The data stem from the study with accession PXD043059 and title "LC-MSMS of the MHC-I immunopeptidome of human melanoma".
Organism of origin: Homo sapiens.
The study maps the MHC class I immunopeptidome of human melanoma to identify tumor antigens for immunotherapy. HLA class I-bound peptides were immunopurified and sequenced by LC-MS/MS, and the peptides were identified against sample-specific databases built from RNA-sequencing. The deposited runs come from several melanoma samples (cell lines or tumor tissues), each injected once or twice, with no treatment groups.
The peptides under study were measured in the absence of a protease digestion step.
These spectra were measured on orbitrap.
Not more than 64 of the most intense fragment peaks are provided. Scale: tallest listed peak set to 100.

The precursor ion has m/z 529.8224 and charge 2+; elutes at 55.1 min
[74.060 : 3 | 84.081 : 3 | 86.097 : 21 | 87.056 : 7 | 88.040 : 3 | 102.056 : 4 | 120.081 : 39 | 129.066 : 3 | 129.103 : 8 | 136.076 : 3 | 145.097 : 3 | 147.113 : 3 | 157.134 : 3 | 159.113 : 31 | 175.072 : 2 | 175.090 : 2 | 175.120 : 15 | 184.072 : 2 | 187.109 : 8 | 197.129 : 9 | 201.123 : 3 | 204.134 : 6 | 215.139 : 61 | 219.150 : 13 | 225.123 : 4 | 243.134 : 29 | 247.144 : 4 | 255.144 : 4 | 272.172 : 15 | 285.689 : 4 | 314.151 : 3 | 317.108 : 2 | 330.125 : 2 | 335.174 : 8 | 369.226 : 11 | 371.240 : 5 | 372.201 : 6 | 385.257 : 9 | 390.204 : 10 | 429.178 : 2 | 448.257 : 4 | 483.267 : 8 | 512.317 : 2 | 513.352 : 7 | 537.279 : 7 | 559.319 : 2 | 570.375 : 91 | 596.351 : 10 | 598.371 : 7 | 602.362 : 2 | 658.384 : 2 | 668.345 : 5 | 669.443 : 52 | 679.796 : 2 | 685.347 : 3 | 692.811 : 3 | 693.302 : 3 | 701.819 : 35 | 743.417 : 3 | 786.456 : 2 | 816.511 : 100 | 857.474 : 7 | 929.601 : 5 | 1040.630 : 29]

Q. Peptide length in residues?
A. A total of 9 residues.

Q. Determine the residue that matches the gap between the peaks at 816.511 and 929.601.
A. They sit 113.090 apart, and that matches leucine or isoleucine (L/I) (residue mass 113.084).

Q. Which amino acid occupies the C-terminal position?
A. The residue is arginine (R).

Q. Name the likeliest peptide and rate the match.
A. {"EIFVGKIPR": "99%"}

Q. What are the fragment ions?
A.
84.08: imm K-NH3
86.10: imm L/I
102.06: a1
120.08: imm F
175.12: y1
215.14: a2
219.15: int FV-CO
225.12: b2-H2O
243.13: b2
247.14: int FV
255.14: y2-NH3
272.17: y2
285.69: y5^2+
385.26: y3
390.20: b3
513.35: y4
570.38: y5
669.44: y6
816.51: y7
929.60: y8

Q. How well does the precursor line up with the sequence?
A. Error in ppm: +1.7 (calculated m/z 529.8215).

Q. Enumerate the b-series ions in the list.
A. b2 and b3.